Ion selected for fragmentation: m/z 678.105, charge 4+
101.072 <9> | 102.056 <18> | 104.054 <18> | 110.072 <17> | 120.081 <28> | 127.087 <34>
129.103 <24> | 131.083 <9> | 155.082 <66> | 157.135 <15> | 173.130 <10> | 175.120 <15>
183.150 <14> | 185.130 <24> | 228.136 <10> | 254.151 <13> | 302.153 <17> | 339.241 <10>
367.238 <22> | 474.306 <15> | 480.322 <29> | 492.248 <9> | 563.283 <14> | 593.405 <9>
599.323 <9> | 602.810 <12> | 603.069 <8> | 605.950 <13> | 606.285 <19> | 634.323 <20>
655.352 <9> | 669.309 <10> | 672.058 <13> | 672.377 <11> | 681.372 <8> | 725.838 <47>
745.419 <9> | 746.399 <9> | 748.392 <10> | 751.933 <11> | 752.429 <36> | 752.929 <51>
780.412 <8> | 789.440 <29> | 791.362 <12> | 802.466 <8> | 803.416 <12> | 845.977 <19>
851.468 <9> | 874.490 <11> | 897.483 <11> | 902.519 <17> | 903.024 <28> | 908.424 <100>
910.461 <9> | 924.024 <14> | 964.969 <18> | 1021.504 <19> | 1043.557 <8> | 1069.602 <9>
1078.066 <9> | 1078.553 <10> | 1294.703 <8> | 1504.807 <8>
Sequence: GPFPGVILIPHMPGWDEFSRETAR
Posterior probability: 90%
Runners-up: nothing close
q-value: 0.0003; Protein's organism: Acididesulfobacillus acetoxydans; Order not fixed by the main ion series: G1-P2, P4-I7, P10-H11, P13-A23
Ion assignments:
101.072 <9> unknown | 102.056 <18> E immonium | 104.054 <18> M immonium | 110.072 <17> H immonium | 120.081 <28> F immonium | 127.087 <34> a2
129.103 <24> unknown | 131.083 <9> unknown | 155.082 <66> b2 | 157.135 <15> unknown | 173.130 <10> unknown | 175.120 <15> y1
183.150 <14> unknown | 185.130 <24> unknown | 228.136 <10> unknown | 254.151 <13> int(PGV) | 302.153 <17> b3 | 339.241 <10> unknown
367.238 <22> int(PGVI) | 474.306 <15> unknown | 480.322 <29> int(PGVIL) | 492.248 <9> unknown | 563.283 <14> unknown | 593.405 <9> int(PGVILI)
599.323 <9> unknown | 602.810 <12> y21^4+ | 603.069 <8> unknown | 605.950 <13> y15^3+ | 606.285 <19> y15^3+ iso1 | 634.323 <20> unknown
655.352 <9> unknown | 669.309 <10> unknown | 672.058 <13> unknown | 672.377 <11> unknown | 681.372 <8> unknown | 725.838 <47> y12^2+
745.419 <9> unknown | 746.399 <9> unknown | 748.392 <10> unknown | 751.933 <11> unknown | 752.429 <36> unknown | 752.929 <51> unknown
780.412 <8> unknown | 789.440 <29> unknown | 791.362 <12> y13^2+ | 802.466 <8> unknown | 803.416 <12> y21^3+ | 845.977 <19> unknown
851.468 <9> unknown | 874.490 <11> unknown | 897.483 <11> unknown | 902.519 <17> unknown | 903.024 <28> unknown | 908.424 <100> y15^2+
910.461 <9> unknown | 924.024 <14> unknown | 964.969 <18> y16^2+ | 1021.504 <19> y17^2+ | 1043.557 <8> unknown | 1069.602 <9> unknown
1078.066 <9> unknown | 1078.553 <10> unknown | 1294.703 <8> unknown | 1504.807 <8> unknown

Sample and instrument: The analysed material came from Acididesulfobacillus acetoxydans. The sample: strain: DSM 29876; material: cells; medium: anoxic basal medium with glycerol and yeast extract; time: mid-exponential phase; treatment: nitrate as electron acceptor (20 mM nitrate). Digestion was done with trypsin. Instrument: Orbitrap Exploris 480 (fragmentation by HCD).